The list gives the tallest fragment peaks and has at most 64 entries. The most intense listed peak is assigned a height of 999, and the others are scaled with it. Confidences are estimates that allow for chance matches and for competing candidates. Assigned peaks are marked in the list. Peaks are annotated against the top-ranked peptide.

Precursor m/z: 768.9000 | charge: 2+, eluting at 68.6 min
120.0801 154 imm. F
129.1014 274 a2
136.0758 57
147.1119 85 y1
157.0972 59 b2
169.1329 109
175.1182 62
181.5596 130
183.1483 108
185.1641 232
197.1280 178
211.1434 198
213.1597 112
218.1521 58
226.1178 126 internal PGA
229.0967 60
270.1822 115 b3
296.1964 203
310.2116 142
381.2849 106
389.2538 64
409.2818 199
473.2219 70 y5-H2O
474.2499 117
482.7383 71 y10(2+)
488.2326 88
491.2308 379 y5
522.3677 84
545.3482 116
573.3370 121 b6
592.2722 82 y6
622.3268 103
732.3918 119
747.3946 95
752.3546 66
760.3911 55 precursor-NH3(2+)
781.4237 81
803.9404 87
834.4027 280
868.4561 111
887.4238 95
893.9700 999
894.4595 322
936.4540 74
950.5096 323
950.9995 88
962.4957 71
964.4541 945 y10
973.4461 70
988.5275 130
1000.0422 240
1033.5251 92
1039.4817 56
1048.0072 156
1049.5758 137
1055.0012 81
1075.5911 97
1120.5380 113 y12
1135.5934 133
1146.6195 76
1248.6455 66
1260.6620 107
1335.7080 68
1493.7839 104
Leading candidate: GVLFGVPGAFTPGCSK
Match confidence: 0.90
Calculated mass: 1535.7806 Da
Intensity explained: 28%
Bonds covered: 7 of 15
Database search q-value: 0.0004
Species: Homo sapiens
Order not shown by the fragments: G1-V2, G5-V6, P7-F10, P12-S15

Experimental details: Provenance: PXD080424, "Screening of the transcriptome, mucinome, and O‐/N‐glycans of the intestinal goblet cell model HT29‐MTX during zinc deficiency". Biological source: Homo sapiens. Protein cleavage by trypsin. Acquisition details: instrument Orbitrap Eclipse, fragmentation HCD.